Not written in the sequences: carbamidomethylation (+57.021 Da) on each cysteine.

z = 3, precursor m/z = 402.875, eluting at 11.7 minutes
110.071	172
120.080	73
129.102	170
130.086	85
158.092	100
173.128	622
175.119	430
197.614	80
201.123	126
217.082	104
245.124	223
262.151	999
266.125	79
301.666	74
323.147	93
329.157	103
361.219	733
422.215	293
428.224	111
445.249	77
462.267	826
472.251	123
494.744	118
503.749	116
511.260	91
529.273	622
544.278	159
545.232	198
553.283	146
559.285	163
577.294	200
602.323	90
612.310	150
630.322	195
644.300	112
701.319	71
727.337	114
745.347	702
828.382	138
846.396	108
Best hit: TVRGDTDTVSR
Posterior probability: 0.99
Calculated mass: 1205.6000 Da
Share of listed intensity explained: 81%
Bonds covered: 8 of 10
Peak labels:
110.071	172 [none]
120.080	73 [none]
129.102	170 [none]
130.086	85 [none]
158.092	100 [y1-NH3]
173.128	622 [a2]
175.119	430 [y1]
197.614	80 [none]
201.123	126 [b2]
217.082	104 [internal DT]
245.124	223 [y2-NH3]
262.151	999 [y2]
266.125	79 [none]
301.666	74 [none]
323.147	93 [none]
329.157	103 [internal RGD]
361.219	733 [y3]
422.215	293 [none]
428.224	111 [internal VRGD]
445.249	77 [none]
462.267	826 [y4]
472.251	123 [none]
494.744	118 [y9-H2O²⁺]
503.749	116 [y9²⁺]
511.260	91 [b5-H2O]
529.273	622 [b5]
544.278	159 [y10-H2O²⁺]
545.232	198 [none]
553.283	146 [y10²⁺]
559.285	163 [y5-H2O]
577.294	200 [y5]
602.323	90 [a6]
612.310	150 [b6-H2O]
630.322	195 [b6]
644.300	112 [none]
701.319	71 [none]
727.337	114 [b7-H2O]
745.347	702 [b7]
828.382	138 [b8-H2O]
846.396	108 [b8]

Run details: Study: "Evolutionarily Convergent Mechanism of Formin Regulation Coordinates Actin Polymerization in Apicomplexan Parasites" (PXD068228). The sample comes from Toxoplasma gondii ME49. Sample details: strain: ME49; extract: in-gel tryptic digest. Digestion enzyme: trypsin. Instrument = Orbitrap Eclipse.